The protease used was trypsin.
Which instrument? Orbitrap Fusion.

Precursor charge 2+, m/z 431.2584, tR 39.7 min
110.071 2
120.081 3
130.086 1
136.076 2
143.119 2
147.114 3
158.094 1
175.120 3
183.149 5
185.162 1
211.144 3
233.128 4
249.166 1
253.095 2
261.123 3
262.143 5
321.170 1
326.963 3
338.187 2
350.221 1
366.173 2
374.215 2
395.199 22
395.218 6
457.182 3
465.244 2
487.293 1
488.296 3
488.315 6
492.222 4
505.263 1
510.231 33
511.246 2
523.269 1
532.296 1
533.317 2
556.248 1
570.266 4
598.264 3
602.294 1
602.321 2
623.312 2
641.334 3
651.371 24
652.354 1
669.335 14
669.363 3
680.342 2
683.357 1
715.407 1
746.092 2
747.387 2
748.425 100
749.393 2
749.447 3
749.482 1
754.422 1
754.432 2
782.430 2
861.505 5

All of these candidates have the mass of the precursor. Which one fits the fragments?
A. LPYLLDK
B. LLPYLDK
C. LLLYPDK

Option A: LPYLLDK. Matched b and y ions by option: 9 for A, 5 for B and 4 for C.

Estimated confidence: near certain, 98%
Fragment matches: [(130.09, "y1-NH3"), (136.08, "immonium Y"), (147.11, "y1"), (183.15, "a2"), (211.14, "b2"), (233.13, "internal PY-CO"), (261.12, "internal PY"), (262.14, "y2"), (374.22, "b3"), (487.29, "b4"), (488.32, "y4"), (602.32, "internal PYLLD"), (651.37, "y5"), (715.41, "b6"), (748.43, "y6")]